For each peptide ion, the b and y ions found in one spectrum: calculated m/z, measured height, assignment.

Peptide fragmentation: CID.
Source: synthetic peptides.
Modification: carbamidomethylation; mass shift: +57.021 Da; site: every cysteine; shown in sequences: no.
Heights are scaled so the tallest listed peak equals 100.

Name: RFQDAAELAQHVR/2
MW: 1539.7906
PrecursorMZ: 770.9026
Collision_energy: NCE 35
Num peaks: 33
274.19 1 y2
304.18 2 b2
345.17 1 b6++
362.22 1 y6++
411.25 3 y3
432.24 3 b3
462.26 1 y8++
466.24 1 b8++
501.75 2 b9++
539.30 3 y4
547.26 76 b4
555.29 1 y10++
565.78 1 b10++
610.34 5 y5
618.30 2 b5
619.32 1 y11++
634.31 11 b11++
683.85 8 b12++
689.34 3 b6
692.85 3 y12++
723.43 19 y6
818.38 13 b7
852.47 2 y7
923.51 4 y8
931.46 3 b8
994.54 100 y9
1002.50 5 b9
1109.57 5 y10
1130.56 16 b10
1237.63 3 y11
1267.62 4 b11
1366.69 10 b12
1384.70 7 y12

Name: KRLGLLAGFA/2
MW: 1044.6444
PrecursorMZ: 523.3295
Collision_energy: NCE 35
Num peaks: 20
237.12 11 y2
285.20 3 b2
294.14 4 y3
341.24 3 b6++
365.18 6 y4
376.76 11 b7++
398.29 2 b3
405.27 8 b8++
455.31 3 b4
478.27 18 y5
478.81 100 b9++
568.39 8 b5
591.35 1 y6
648.37 1 y7
681.48 24 b6
752.51 26 b7
761.46 4 y8
809.54 17 b8
917.56 4 y9
956.60 1 b9

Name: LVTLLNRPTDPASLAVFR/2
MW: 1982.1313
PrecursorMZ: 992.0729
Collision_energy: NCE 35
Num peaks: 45
314.21 1 b3
322.19 1 y2
421.26 1 y3
427.29 1 b4
488.27 1 y9++
492.29 1 y4
538.79 1 y10++
540.38 1 b5
562.33 1 b10++
587.32 1 y11++
605.38 1 y5
610.85 1 b11++
646.37 1 b12++
654.42 1 b6
665.37 1 y12++
689.89 1 b13++
692.41 1 y6
722.39 1 y13++
746.43 1 b14++
763.45 1 y7
778.93 1 y14++
781.95 1 b15++
810.52 6 b7
831.48 1 b16++
835.47 1 y15++
860.50 100 y8
905.02 1 b17++
907.57 1 b8
935.53 1 y17++
975.53 4 y9
1008.62 1 b9
1076.57 1 y10
1123.65 90 b10
1173.63 7 y11
1220.70 1 b11
1291.74 1 b12
1329.73 1 y12
1378.77 1 b13
1443.77 1 y13
1491.85 1 b14
1556.85 1 y14
1562.89 1 b15
1661.96 1 b16
1669.94 1 y15
1809.03 1 b17

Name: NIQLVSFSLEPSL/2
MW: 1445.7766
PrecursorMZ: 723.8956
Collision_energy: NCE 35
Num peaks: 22
219.13 1 y2
228.13 1 b2
316.19 10 y3
356.19 3 b3
445.23 3 y4
469.28 9 b4
558.31 1 y5
568.35 62 b5
645.35 15 y6
655.38 4 b6
792.41 5 y7
802.45 7 b7
879.45 100 y8
889.48 1 b8
978.51 3 y9
1002.56 2 b9
1091.60 1 y10
1131.60 14 b10
1219.66 6 y11
1228.66 1 b11
1315.69 1 b12
1332.74 1 y12

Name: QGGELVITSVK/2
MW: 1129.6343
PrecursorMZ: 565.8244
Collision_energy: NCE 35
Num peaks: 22
186.09 1 b2
243.11 2 b3
246.18 3 y2
333.21 14 y3
372.15 3 b4
380.25 1 y7++
434.26 37 y4
444.77 1 y8++
473.28 3 y9++
485.24 2 b5
501.80 1 y10++
547.34 100 y5
584.30 3 b6
646.41 44 y6
697.39 3 b7
759.50 23 y7
798.44 1 b8
885.47 1 b9
888.54 3 y8
945.56 7 y9
984.54 1 b10
1002.58 3 y10

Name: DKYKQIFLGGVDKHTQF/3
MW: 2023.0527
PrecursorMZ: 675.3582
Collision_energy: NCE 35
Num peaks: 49
204.10 1 b3++
244.13 6 b2
266.63 1 y4++
268.15 1 b4++
294.14 5 y2
330.68 6 y5++
332.18 1 b5++
388.19 4 y6++
388.72 4 b6++
395.19 6 y3
407.19 12 b3
437.72 4 y7++
462.25 13 b7++
466.24 9 y8++
494.75 14 y9++
518.79 16 b8++
532.25 11 y4
535.29 6 b4
547.31 8 b9++
551.29 18 y10++
624.82 7 y11++
625.35 28 b11++
660.35 26 y5
663.35 44 b5
681.36 3 y12++
682.86 18 b12++
745.39 18 y13++
746.91 9 b13++
775.37 29 y6
776.43 27 b6
809.44 38 y14++
815.44 16 b14++
865.96 58 b15++
874.44 10 y7
890.97 100 y15++
923.50 22 b7
929.99 7 b16++
931.46 20 y8
988.48 53 y9
1036.58 16 b8
1093.60 5 b9
1101.57 10 y10
1150.63 3 b10
1248.64 2 y11
1249.69 4 b11
1361.72 1 y12
1364.72 3 b12
1489.78 1 y13
1492.82 1 b13

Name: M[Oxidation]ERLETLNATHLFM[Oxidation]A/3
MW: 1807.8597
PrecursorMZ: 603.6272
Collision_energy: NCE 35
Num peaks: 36
217.10 1 b3++
237.09 7 y2
277.09 1 b2
338.16 1 b5++
368.18 1 y6++
384.16 3 y3
388.68 2 b6++
403.70 1 y7++
433.19 1 b3
445.23 8 b7++
460.72 2 y8++
497.24 3 y4
502.25 9 b8++
517.26 2 y9++
537.77 11 b9++
546.27 3 b4
588.29 2 b10++
632.31 1 y11++
634.30 1 y5
656.82 4 b11++
675.31 1 b5
713.36 19 b12++
735.35 4 y6
766.90 1 y13++
776.36 4 b6
786.90 100 b13++
806.39 3 y7
831.42 3 y14++
860.41 35 b14++
889.44 4 b7
920.43 6 y8
1003.49 2 b8
1033.51 1 y9
1074.52 1 b9
1134.56 1 y10
1175.57 1 b10

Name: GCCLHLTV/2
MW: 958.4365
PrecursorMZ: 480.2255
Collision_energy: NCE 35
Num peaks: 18
218.06 14 b2
219.13 10 y2
235.14 1 y4++
314.62 2 b5++
332.22 4 y3
371.16 2 b6++
371.70 2 y6++
378.09 8 b3
421.69 100 b7++
451.71 7 y7++
469.28 15 y4
491.17 4 b4
582.36 12 y5
628.23 13 b5
741.32 16 b6
742.39 51 y6
842.36 42 b7
902.42 1 y7

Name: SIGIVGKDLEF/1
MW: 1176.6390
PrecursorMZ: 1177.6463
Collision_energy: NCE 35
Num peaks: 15
371.23 2 b4
408.21 1 y3
470.30 6 b5
523.24 1 y4
527.32 2 b6
651.33 9 y5
655.41 12 b7
708.36 43 y6
770.44 29 b8
807.42 23 y7
883.52 47 b9
920.51 4 y8
977.53 32 y9
1012.57 100 b10
1090.61 1 y10

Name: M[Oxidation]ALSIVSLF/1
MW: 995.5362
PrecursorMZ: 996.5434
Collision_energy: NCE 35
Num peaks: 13
279.17 1 y2
332.16 9 b3
366.20 1 y3
419.20 7 b4
465.27 1 y4
532.28 21 b5
578.35 3 y5
631.35 53 b6
665.39 9 y6
718.38 26 b7
778.47 5 y7
831.46 100 b8
849.51 1 y8